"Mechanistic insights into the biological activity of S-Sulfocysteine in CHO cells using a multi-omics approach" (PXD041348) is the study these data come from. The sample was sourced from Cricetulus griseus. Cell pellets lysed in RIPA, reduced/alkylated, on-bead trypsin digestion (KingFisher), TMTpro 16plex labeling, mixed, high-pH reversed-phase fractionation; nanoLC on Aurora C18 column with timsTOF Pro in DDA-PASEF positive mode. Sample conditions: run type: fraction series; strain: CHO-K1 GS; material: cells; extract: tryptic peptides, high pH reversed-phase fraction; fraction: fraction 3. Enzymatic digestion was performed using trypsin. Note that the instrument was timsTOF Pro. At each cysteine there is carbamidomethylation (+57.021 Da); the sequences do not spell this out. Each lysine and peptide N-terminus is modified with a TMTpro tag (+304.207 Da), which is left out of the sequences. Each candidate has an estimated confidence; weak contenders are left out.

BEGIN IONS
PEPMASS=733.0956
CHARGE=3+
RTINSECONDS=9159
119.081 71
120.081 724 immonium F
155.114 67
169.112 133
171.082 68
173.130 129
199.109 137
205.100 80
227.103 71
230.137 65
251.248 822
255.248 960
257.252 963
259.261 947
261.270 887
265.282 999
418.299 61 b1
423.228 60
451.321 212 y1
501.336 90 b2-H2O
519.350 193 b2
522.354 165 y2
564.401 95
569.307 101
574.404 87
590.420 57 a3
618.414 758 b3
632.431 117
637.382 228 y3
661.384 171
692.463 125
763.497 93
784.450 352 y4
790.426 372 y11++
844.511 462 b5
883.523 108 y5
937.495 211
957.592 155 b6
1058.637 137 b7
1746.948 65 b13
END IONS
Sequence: LTVPELTQQVFDAK
Probability correct: 0.99
Also possible: none
Mods: only the fixed ones | Mass error: -0.1 ppm | Intensity explained: 36% | Backbone bonds with an ion: 11 of 13 | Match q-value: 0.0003 | Measured neutral mass: 2196.265 Da